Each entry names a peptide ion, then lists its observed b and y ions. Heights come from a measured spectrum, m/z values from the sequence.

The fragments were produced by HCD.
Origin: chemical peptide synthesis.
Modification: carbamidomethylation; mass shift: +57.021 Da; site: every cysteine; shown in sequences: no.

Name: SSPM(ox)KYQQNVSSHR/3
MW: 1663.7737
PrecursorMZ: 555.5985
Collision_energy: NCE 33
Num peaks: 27
175.071 260 b2
175.119 141 y1
200.109 10 y3++
243.625 37 y4++
293.159 32 y5++
312.178 48 y2
350.180 20 y6++
399.210 151 y3
478.239 18 y8++
483.721 10 b8++
486.242 999 y4
540.743 11 b9++
547.254 13 b5
559.771 24 y9++
585.310 292 y5
623.818 197 y10++
697.336 176 y11++
699.353 304 y6
710.318 30 b6
745.862 676 y12++
827.412 121 y7
838.376 24 b7
955.470 69 y8
966.435 11 b8
1080.478 17 b9
1118.534 94 y9
1246.629 63 y10

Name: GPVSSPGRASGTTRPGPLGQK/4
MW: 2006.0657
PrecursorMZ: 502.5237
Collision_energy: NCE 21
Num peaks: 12
147.113 9 y1
155.081 171 b2
254.150 115 b3
341.182 37 b4
428.214 14 b5
494.943 18 y15+++
527.294 173 y16+++
556.304 219 y17+++
556.315 219 y11++
582.288 21 b7
585.315 999 y18+++
618.338 568 y19+++

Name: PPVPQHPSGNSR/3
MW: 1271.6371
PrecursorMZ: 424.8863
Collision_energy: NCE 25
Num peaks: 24
175.119 12 y1
195.113 19 b2
294.181 76 b3
309.154 768 y6++
328.679 169 b6++
376.194 5 y3
377.206 5 b7++
377.683 99 y7++
391.234 3 b4
420.722 13 b8++
433.215 91 y4
441.712 11 y8++
490.239 999 y9++
506.254 5 b10++
519.293 238 b5
520.247 172 y5
539.773 125 y10++
549.770 5 b11++
588.299 422 y11++
617.300 547 y6
656.352 308 b6
754.359 58 y7
882.418 5 y8
979.470 71 y9

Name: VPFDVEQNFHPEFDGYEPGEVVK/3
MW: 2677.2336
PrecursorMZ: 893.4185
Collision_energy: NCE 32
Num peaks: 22
147.113 492 y1
197.128 487 b2
246.181 390 y2
344.197 113 b3
345.250 226 y3
459.224 482 b4
558.292 126 b5
628.366 999 y6
733.346 291 y13++
757.409 153 y7
801.875 144 y14++
929.436 140 b8
932.431 159 y16++
977.494 434 y9
996.460 162 y17++
1060.982 233 y18++
1092.521 215 y10
1110.516 207 y19++
1168.029 644 y20++
1239.589 164 y11
1368.632 153 y12
1465.685 662 y13

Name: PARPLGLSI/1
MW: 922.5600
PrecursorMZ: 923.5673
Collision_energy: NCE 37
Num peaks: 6
169.097 201 b2
219.134 69 y2
325.198 999 b3
592.357 112 b6
599.376 334 y6
792.473 151 b8

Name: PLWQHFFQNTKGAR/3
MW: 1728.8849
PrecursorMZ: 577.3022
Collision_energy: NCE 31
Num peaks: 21
175.119 228 y1
211.144 352 b2
303.178 194 y3
331.674 58 b5++
397.223 112 b3
405.208 53 b6++
431.272 132 y4
461.249 157 y8++
525.282 64 b4
532.320 153 y5
534.783 233 y9++
603.312 712 y10++
662.341 151 b5
667.342 173 y11++
760.381 999 y12++
774.422 324 y7
809.409 68 b6
816.923 519 y13++
921.490 417 y8
1068.558 342 y9
1205.617 148 y10